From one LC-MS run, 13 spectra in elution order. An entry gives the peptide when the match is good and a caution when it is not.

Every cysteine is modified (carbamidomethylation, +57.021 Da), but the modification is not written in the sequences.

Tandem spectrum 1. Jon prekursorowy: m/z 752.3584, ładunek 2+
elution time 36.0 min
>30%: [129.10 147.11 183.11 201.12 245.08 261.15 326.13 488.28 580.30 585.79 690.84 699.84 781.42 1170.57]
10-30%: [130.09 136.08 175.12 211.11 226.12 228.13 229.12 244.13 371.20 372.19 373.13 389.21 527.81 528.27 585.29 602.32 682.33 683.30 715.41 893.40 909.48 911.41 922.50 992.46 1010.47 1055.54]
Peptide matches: not identified

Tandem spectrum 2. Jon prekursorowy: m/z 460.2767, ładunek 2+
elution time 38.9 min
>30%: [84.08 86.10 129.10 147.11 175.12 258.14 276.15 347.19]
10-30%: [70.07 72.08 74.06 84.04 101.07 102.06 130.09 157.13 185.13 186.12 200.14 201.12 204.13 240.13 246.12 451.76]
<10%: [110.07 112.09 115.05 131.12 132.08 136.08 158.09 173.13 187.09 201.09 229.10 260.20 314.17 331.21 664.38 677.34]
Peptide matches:
1) RVLVYGGR [90%]
Modified residues: none | Theoretical neutral mass: 918.5399 Da | Bond coverage: 3 of 7 | Residues the ladder does not order: R1-V2, V4-G7
Peak labels: 72.08 [imm V], 86.10 [imm L/I], 112.09 [imm R-17], 136.08 [imm Y], 158.09 [y1-17], 175.12 [y1], 276.15 [y5(2+)], 451.76 [parent-17(2+)], 664.38 [y6]

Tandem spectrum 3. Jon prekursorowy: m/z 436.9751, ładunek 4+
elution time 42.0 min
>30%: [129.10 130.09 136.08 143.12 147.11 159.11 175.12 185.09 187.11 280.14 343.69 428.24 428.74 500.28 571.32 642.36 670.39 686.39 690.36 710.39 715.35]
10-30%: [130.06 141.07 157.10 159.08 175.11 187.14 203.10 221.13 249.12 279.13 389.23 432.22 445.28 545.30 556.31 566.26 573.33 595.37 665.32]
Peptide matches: no peptide assigned

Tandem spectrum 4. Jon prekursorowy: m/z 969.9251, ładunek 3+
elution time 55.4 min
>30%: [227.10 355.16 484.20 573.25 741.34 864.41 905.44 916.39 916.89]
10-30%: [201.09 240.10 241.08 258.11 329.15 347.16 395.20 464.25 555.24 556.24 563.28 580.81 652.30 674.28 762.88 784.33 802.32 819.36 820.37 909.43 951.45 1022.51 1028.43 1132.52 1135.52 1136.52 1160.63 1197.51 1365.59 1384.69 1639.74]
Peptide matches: unassigned

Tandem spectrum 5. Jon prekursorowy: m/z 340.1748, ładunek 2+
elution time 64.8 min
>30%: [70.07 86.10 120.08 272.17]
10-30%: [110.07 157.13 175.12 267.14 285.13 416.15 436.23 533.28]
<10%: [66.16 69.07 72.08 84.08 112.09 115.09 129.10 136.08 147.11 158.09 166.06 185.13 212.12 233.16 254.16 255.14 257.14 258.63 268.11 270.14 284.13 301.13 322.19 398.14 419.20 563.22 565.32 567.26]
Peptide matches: unknown

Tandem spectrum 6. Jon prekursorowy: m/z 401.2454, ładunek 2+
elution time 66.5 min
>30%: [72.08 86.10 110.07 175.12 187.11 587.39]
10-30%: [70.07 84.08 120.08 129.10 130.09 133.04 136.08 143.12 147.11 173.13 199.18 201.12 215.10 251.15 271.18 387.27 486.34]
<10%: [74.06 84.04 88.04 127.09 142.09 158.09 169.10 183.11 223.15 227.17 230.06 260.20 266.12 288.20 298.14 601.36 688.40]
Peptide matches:
1) LSAEILR [55%]
2) none of these [45%]
Peak labels: 84.04 [imm E-18], 86.10 [imm L/I], 158.09 [y1-17], 173.13 [a2], 175.12 [y1], 183.11 [b2-18], 201.12 [b2], 271.18 [y2-17], 288.20 [y2], 601.36 [y5], 688.40 [y6]

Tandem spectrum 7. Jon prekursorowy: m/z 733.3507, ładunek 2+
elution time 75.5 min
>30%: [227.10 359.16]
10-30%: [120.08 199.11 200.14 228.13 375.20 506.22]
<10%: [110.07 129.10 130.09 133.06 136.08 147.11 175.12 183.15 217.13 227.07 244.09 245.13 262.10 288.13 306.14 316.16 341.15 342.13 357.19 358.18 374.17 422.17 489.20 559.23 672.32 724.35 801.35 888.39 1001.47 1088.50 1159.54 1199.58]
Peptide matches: no confident match

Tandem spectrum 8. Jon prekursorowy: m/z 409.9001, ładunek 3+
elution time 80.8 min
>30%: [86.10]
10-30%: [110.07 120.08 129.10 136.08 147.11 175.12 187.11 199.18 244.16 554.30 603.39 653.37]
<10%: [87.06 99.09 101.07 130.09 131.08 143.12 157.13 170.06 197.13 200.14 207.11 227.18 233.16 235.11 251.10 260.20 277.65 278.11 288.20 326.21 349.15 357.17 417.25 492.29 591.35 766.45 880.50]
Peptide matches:
1) IAYNLVHELR [99%]
Modified residues: none | Theoretical neutral mass: 1226.6772 Da | Bond coverage: 7 of 9 | Residues the ladder does not order: I1-Y3
Peak labels: 86.10 [imm L/I], 87.06 [imm N], 110.07 [imm H], 136.08 [imm Y], 157.13 [a2], 175.12 [y1], 207.11 [internal AY-28], 235.11 [internal AY], 277.65 [y4(2+)], 278.11 [internal YN], 288.20 [y2], 349.15 [internal AYN], 417.25 [y3], 554.30 [y4], 653.37 [y5], 766.45 [y6], 880.50 [y7]

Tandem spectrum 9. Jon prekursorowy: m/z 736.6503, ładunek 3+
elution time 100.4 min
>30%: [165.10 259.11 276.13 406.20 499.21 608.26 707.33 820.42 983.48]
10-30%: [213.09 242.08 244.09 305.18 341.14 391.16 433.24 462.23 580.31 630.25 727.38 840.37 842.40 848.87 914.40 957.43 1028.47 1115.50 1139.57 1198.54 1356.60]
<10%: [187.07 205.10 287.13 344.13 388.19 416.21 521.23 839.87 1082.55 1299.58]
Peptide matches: not identified

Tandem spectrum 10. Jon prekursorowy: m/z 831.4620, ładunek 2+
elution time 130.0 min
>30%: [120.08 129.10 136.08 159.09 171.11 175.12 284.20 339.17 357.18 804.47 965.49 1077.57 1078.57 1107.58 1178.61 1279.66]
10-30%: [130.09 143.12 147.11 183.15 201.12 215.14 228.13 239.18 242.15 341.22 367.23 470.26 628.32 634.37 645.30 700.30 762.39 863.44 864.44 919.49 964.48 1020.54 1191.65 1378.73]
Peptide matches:
1) VALVTASTDGIGFAIAR [99%]
Modified residues: none | Theoretical neutral mass: 1660.9148 Da | Bond coverage: 10 of 16 | Residues the ladder does not order: V1-A2, G10-I11, G12-A16
Peak labels: 120.08 [imm F], 143.12 [a2], 171.11 [b2], 175.12 [y1], 228.13 [internal GIG], 284.20 [b3], 634.37 [y6], 804.47 [y8], 919.49 [y9], 1020.54 [y10], 1107.58 [y11], 1178.61 [y12], 1279.66 [y13], 1378.73 [y14]
Looks chimeric with: ELNLILTTGGTGFAPR/2 at m/z 830.46, with 357.18 [b3], 470.26 [b4], 762.39 [y8], 863.44 [y9], 964.48 [y10], 1077.57 [y11]

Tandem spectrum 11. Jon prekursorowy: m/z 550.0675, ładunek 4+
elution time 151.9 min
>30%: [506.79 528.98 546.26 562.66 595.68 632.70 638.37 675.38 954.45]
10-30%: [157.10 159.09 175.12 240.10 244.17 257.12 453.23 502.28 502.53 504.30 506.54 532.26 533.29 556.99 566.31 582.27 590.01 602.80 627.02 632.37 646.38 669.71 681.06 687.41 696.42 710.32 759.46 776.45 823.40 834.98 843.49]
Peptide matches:
1) GVQQVTGHGGLRGLLRVFFR [90%]
Modified residues: none | Theoretical neutral mass: 2196.2392 Da | Bond coverage: 6 of 19 | Residues the ladder does not order: G1-V2, G7-F19
Peak labels: 157.10 [b2], 175.12 [y1], 528.98 [y14(3+)], 562.66 [y15(3+)], 595.68 [y16(3+)], 638.37 [y17(3+)], 681.06 [y18(3+)], 687.41 [y12-17(2+)], 834.98 [y15-17(2+)], 843.49 [y15(2+)]
Looks chimeric with: FRYDQLMHLLWK/3 at m/z 550.63, with 582.27 [b4], 696.42 [y5], 710.32 [b5], 823.40 [b6], 954.45 [b7]

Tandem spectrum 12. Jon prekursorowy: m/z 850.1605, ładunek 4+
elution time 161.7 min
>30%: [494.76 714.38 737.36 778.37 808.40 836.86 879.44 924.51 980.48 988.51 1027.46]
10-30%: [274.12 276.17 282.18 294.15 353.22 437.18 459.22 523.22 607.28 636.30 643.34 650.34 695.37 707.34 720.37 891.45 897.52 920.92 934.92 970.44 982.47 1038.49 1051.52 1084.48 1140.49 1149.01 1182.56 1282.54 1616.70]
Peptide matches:
1) DFRDYLM(+15.99)STHFWGPVANWGLPIAAINDM(+15.99)K [90%]
Modified residues: oxidation on M7 and oxidation on M28 | Theoretical neutral mass: 3396.6060 Da | Bond coverage: 13 of 28 | Residues the ladder does not order: D1-H10, F11-G13, P14-V15, W18-G19, N26-D27, M28-K29
Peak labels: 282.18 [internal PIA], 294.15 [y2], 353.22 [internal PIAA], 459.22 [y4-64], 494.76 [y9(2+)], 523.22 [y4], 636.30 [y5], 643.34 [y6-64], 707.34 [y6], 714.38 [y7-64], 778.37 [y7], 836.86 [b13(2+)], 891.45 [y8], 924.51 [y9-64], 934.92 [b15(2+)], 970.44 [b16(2+)], 988.51 [y9], 1027.46 [b17(2+)], 1140.49 [b19-17(2+)], 1149.01 [b19(2+)], 1282.54 [b10]

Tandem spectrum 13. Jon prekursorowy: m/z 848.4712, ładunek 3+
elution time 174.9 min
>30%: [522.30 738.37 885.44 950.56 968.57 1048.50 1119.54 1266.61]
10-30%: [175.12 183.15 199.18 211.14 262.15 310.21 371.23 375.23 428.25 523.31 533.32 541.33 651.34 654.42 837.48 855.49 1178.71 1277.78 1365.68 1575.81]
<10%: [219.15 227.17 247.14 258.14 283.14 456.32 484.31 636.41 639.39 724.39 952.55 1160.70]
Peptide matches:
1) LISGIGIGGSLPIVFAYFSEFLSR [99%]
Modified residues: none | Theoretical neutral mass: 2542.3835 Da | Bond coverage: 18 of 23 | Residues the ladder does not order: S3-G4, G8-S10, P12-I13
Peak labels: 175.12 [y1], 183.15 [internal LP-28], 199.18 [a2], 211.14 [internal LP], 219.15 [internal VF-28], 227.17 [b2], 247.14 [internal VF], 258.14 [internal ISG], 262.15 [y2], 310.21 [internal PIV], 371.23 [b4], 375.23 [y3], 456.32 [a5], 484.31 [b5], 522.30 [y4], 541.33 [b6], 636.41 [b7-18], 651.34 [y5], 654.42 [b7], 738.37 [y6], 837.48 [b10-18], 855.49 [b10], 885.44 [y7], 950.56 [b11-18], 968.57 [b11], 1048.50 [y8], 1119.54 [y9], 1160.70 [b13-18], 1178.71 [b13], 1266.61 [y10], 1277.78 [b14], 1365.68 [y11], 1575.81 [y13]

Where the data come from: The biological source of the sample is Mus musculus. Experimental condition: genotype: wild type. Cleaved with trypsin. Mass spectrometer: Q Exactive Plus. Fragmentation method: HCD.